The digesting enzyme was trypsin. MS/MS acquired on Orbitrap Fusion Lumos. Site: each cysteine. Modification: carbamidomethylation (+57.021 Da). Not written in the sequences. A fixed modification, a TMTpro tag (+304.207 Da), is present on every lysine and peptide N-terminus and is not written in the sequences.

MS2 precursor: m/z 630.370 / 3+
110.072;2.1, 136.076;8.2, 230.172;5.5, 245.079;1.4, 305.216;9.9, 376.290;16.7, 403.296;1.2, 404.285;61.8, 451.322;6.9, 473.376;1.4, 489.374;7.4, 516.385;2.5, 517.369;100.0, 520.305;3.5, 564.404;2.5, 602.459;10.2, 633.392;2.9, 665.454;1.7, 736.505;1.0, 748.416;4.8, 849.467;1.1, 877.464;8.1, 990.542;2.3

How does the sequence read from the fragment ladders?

Charge 3+ and m/z 630.370 put the neutral mass of the precursor at 1888.088 Da.

y ladder, starting at 19.018 for water plus a proton, read from the C-terminus:
y1 451.322: +432.304 = K(+304.21)
y2 564.404: +113.082 = L/I
y3 665.454: +101.050 = T
End of the y ladder to MH+: 1223.64 = a stretch of undetermined residues

The b-ion series, read from the N-terminus, with a start of 1.007 (one proton):
b2 520.305: +519.298 = perhaps N + T, or Q + S, after taking off the terminal +304.21 (order unknown)
b3 633.392: +113.087 = L/I
b4 748.416: +115.024 = D
b5 877.464: +129.048 = E
b6 990.542: +113.078 = L/I

Between the cleavages of b 990.542 and y 665.454, by the precursor mass: 234.11 = perhaps A + Y, or F + S, or H + P (order unknown)

Reading, N- to C-terminus: [gap 519.298]LDEL[gap 234.11]TLK (unresolved stretches are given as masses). Leu and Ile weigh the same, so both are written L.

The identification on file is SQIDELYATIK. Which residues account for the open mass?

[TMTpro]-SQ weighs 519.298, for the gap of 519.298.
YA weighs 234.100, for the gap of 234.11.
Peptide mass: 1888.080 Da (calculated).

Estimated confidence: firm
Fragment assignments: {"immonium Y": 136.076, "cleaved tag": 305.216, "y1": 451.322, "b2": 520.305, "y2": 564.404, "b3": 633.392, "y3": 665.454, "b4": 748.416, "a5": 849.467, "b5": 877.464, "b6": 990.542}